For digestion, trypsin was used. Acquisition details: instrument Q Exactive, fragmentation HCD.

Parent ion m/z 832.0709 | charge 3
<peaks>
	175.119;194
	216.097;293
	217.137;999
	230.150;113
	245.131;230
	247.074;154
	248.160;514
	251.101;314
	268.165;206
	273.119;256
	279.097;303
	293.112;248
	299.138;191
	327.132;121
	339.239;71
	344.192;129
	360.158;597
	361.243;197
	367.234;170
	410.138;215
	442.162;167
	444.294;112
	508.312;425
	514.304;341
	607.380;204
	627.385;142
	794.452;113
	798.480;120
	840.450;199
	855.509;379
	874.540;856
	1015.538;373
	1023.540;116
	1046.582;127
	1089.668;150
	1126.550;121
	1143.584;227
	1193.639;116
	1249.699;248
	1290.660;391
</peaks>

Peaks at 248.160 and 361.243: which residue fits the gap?
Taking the difference yields 113.083, in agreement with leucine or isoleucine (L/I), residue mass 113.084.

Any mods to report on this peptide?
Reportable modification: yes; carbamidomethylation on C11.

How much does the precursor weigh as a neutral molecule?
2493.191 Da; that is (m/z − 1.00728) times 3.

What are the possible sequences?
IMDYYETNSQC[Carbamidomethyl]SKPGIVFITK (0.99)

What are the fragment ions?
a2 217.137 | y8 874.540 | b3 360.158 | y2 248.160 | y4 508.312 | internal-PGIVF 514.304 | internal-DY-CO 251.101 | internal-DY 279.097 | internal-TN 216.097 | internal-YE 293.112 | y11 1249.699 | b2 245.131 | internal-MDY 410.138 | internal-PGI 268.165 | y5 607.380 | y15²⁺ 840.450 | y3 361.243 | internal-YY-CO 299.138 | internal-PGIV 367.234 | internal-DYY 442.162 | internal-MD 247.074 | y10 1089.668 | internal-PGIVFI 627.385 | internal-YY 327.132 | y2-H2O 230.150

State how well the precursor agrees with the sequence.
The error is -0.4 ppm relative to the theoretical m/z of 832.0713.

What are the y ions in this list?
y2, y3, y4, y5, y8, y10, y11 and y15.

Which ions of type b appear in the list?
b2 and b3.